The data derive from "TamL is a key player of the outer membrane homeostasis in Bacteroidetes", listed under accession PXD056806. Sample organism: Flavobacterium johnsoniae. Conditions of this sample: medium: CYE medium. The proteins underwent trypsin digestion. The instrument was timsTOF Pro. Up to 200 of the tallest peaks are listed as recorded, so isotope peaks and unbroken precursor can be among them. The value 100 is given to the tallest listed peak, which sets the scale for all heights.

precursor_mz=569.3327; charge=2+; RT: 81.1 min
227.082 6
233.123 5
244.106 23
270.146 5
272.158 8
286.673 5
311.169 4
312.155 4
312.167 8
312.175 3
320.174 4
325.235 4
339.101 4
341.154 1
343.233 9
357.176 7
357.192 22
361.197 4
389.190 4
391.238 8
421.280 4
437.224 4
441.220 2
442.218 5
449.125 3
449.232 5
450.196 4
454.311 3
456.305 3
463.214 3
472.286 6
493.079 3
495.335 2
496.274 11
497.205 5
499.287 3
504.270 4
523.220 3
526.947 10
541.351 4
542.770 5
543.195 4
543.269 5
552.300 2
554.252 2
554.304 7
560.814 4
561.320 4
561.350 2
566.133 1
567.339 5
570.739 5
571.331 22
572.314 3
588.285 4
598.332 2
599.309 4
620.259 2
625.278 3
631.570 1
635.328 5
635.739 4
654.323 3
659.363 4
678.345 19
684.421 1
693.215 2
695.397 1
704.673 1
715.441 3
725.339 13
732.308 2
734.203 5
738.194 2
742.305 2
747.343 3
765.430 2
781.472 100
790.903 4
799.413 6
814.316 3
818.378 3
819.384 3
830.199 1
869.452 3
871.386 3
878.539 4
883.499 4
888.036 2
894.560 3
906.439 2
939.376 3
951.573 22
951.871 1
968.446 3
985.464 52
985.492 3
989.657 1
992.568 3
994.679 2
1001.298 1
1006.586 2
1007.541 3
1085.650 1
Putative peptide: WGIPLPIWR 95%
Monoisotopic mass: 1136.6495 Da
Precursor mass error: +1.2 ppm
Explained intensity: 37%
Bonds covered: 6 of 8
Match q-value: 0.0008
Observed mass: 1136.651 Da
Peptide ends: one end was not made by the enzyme
Residues whose order the peaks leave open: P6-I7, W8-R9
Peak assignments:
361.197: y2
571.331: y4
684.421: y5
781.472: y6
391.238: y6++
894.560: y7
951.573: y8
244.106: b2
357.192: b3
567.339: b5
554.304: y4-NH3
560.814: precursor-NH3++
421.280: int. IPLP
561.320: precursor-NH3++ isotope